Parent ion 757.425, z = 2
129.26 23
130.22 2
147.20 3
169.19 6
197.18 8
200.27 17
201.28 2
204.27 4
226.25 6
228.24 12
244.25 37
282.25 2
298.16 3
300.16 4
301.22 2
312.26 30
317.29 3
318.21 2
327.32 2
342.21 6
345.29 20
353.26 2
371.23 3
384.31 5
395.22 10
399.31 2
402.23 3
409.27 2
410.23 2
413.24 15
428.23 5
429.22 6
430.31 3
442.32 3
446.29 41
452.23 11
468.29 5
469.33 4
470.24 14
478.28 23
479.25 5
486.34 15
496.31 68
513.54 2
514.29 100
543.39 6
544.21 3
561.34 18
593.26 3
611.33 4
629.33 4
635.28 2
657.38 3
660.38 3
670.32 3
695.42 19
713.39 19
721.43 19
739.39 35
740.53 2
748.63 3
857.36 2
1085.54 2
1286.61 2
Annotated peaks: y1 +K (147.20), y2 +G (204.27), y3 +L (317.29), y5 +LL (543.39), y6 +N (657.38), y10 (1085.54), y12 +NS (1286.61), b2 +[+57.0215]-VA (228.24), b3 +N (342.21), b4 +S (429.22), b8 (857.36), y3-NH3 (300.16), y4-NH3 (413.24), a2 (200.27), a1 or y1-H2O (129.26), precursor-H2O++ (748.63)
Suggested sequence: [+57.0215]-VANSPTMVNLLLGK
Estimated confidence: 75%

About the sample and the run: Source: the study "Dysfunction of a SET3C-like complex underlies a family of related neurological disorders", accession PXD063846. The sample material stems from Mus musculus. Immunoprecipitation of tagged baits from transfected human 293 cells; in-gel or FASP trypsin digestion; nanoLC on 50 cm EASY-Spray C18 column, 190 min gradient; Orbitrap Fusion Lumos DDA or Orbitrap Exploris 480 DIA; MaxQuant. Recorded for this sample: material: cells; treatment: bait: wild-type EGFP-ANKRD11. Enzymatic digestion was performed using trypsin. Ions fragmented via HCD. Fragment tolerance: 0.5 m/z.